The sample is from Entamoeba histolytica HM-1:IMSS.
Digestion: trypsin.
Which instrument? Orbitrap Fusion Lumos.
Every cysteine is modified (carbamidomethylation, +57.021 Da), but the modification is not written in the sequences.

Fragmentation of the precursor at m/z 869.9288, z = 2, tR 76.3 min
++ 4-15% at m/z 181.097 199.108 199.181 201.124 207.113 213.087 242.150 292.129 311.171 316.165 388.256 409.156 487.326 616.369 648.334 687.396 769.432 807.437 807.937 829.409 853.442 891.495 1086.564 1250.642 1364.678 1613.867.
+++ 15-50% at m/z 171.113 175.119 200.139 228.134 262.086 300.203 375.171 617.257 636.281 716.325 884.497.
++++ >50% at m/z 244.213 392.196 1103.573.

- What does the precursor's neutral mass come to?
  1737.843 Da, from (m/z − 1.00728) × 2.

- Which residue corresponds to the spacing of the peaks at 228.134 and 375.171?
  That is a gap of 147.037, so it matches methionine (M) with oxidation (residue mass 147.035).

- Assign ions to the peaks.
  1103.573 is y_10, 375.171 is b_3, 636.281 is b_5, 200.139 is a_2, 617.257 is int PDGFAE, 228.134 is b_2, 388.256 is y_3, 891.495 is y_8, 1364.678 is y_12, 616.369 is y_5, 1250.642 is y_11, 409.156 is int M(+15.99)NF, 687.396 is y_6, 487.326 is y_4, 311.171 is b_3-64

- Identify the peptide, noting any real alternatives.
  NLM(+15.99)NFPDGFAEVLQK
Conf.: very strong

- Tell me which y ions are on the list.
  y3, y4, y5, y6, y8, y10, y11 and y12.

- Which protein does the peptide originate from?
  nicotinate phosphoribosyltransferase (EHI_023260, C4LUN7), residues 38 to 52.